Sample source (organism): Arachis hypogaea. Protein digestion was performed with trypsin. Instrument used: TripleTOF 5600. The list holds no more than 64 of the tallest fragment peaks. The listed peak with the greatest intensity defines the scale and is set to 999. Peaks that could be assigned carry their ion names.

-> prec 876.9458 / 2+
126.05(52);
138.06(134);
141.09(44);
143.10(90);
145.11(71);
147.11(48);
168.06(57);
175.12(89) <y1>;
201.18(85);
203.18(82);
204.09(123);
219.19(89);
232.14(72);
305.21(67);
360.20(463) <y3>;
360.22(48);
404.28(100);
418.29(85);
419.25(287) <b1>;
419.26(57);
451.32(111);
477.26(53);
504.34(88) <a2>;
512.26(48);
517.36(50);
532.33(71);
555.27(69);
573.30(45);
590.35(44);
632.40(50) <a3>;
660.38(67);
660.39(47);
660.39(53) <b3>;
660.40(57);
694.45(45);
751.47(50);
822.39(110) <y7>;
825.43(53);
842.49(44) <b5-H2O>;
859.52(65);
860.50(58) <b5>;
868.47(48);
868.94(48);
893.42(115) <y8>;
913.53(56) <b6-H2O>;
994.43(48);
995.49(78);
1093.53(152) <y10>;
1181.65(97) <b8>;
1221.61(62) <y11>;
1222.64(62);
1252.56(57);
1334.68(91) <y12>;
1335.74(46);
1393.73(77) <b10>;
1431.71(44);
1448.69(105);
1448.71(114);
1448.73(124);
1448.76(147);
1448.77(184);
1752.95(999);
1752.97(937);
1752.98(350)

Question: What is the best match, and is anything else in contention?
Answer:
- [+304.2054]-NLQVTASYPDGQR	almost certain

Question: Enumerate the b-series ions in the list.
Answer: b1, b3, b5, b8 and b10.

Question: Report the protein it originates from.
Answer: Mannose/glucose-binding lectin (lec, Q43374), residues 210 to 222.

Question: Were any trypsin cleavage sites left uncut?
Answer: Missed cleavages: none.

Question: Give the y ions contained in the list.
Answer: y1, y3, y7, y8, y10, y11 and y12.